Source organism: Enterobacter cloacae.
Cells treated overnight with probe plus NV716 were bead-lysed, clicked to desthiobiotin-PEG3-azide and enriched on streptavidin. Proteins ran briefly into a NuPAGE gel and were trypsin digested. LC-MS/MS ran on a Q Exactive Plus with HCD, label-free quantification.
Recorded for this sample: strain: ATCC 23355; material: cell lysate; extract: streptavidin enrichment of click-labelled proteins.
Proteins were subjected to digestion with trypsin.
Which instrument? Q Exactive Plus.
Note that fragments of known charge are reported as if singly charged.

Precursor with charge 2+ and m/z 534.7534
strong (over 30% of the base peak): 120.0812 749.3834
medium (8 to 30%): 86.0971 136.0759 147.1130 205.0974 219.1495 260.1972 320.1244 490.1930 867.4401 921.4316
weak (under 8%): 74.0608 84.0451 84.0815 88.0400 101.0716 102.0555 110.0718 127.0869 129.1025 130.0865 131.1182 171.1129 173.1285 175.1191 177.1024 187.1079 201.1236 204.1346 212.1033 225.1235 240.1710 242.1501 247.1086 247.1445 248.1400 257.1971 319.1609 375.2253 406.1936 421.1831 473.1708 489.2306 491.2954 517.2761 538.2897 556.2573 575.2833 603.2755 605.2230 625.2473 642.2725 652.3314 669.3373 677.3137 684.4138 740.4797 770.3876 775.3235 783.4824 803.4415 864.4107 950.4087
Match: FGDPNYDIK
Assignment confidence: 99%
Modified residues: none
Formula: C49H69N11O16
Explained intensity: 66%
Bond coverage: 8 of 8
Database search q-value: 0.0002
Fragment ions: 84.0815 = imm K-NH3 | 86.0971 = imm L/I | 88.0400 = imm D | 120.0812 = imm F | 129.1025 = y1-H2O | 130.0865 = y1-NH3 | 136.0759 = imm Y | 147.1130 = y1 | 177.1024 = a2 | 205.0974 = b2 | 212.1033 = internal-PN | 260.1972 = y2 | 320.1244 = b3 | 375.2253 = y3 | 490.1930 = internal-DPNY | 538.2897 = y4 | 603.2755 = internal-PNYDI | 652.3314 = y5 | 749.3834 = y6 | 864.4107 = y7 | 921.4316 = y8